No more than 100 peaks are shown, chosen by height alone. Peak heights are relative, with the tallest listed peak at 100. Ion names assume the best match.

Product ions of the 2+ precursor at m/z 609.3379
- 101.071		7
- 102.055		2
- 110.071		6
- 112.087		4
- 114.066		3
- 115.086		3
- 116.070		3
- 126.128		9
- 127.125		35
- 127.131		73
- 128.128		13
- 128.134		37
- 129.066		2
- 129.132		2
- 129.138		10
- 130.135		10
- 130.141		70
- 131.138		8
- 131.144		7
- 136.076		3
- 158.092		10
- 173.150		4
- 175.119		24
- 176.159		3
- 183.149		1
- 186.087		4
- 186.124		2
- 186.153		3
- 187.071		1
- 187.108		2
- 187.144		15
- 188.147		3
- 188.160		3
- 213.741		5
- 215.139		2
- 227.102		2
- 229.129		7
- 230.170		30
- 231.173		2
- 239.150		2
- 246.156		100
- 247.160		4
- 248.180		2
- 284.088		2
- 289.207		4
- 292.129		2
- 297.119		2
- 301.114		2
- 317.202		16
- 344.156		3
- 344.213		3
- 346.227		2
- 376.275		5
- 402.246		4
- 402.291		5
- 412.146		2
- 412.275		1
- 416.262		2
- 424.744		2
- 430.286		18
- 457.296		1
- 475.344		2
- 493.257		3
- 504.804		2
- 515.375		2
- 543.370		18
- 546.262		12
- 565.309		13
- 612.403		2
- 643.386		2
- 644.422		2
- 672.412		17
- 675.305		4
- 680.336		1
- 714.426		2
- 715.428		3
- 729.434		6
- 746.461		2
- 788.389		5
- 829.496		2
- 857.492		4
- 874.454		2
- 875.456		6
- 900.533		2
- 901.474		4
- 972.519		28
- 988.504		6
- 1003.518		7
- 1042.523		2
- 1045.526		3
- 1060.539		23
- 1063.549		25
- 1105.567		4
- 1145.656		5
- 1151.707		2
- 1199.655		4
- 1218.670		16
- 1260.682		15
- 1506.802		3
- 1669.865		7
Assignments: y(1) +R (175.119) | y(2) +A (246.156) | y(5) +GQD (546.262) | y(6) +E (675.305) | y(7) +L (788.389) | y(8) +L (901.474) | b(1) +(tmt)-S (317.202) | b(2) +L (430.286) | b(3) +L (543.370) | b(4) +E (672.412) | b(5) +G (729.434) | b(6) +Q (857.492) | b(7) +D (972.519) | y(1)-17 (158.092) | y(2)-17 (229.129) | y(3)-17 (344.156) | b(2)-18 (412.275) | a(1) (289.207) | a(2) (402.291) | a(3) (515.375) | a(4) (644.422) | a(6) (829.496) | int. GQ (186.087) | int. EG (187.071) | int. GQD (301.114) | imm(Q) (101.071) | imm(E) (102.055) | imm(R-17) (112.087) | tag ion (230.170) | tag reporter (126.128) | tag reporter (127.125) | tag reporter (127.131) | tag reporter (128.128) | tag reporter (128.134) | tag reporter (129.132) | tag reporter (129.138) | tag reporter (130.135) | tag reporter (130.141) | tag reporter (131.138) | tag reporter (131.144) | tag ion isotope (231.173) | y(2) isotope (247.160)
Best match: (tmt)-SLLEGQDAR
Match confidence: 99%
Modifications: a TMT 6/10/11-plex tag on the N-terminus | Chemical formula: C48[13C]4H89N14[15N]O18 | Calculated monoisotopic mass: 1216.6615 Da | Intensity explained: 71% | Cleavages seen: 8 of 8 | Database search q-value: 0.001 | Measured neutral mass: 1216.661 Da | Cleavage: one end was not made by the enzyme | Residues the ladder does not order: none

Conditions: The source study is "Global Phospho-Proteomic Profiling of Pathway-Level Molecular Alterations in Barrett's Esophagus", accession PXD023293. The specimen is from Homo sapiens. Experimental condition: material: esophageal biopsy; multiplexed: Barrett's esophagus, paired adjacent normal and non-Barrett's control biopsies. Digestion was done with trypsin. Mass spectrometer used: Q Exactive HF-X. Peaks come from MaxQuant's processed lists, in which most multiply charged fragments are given as 1+.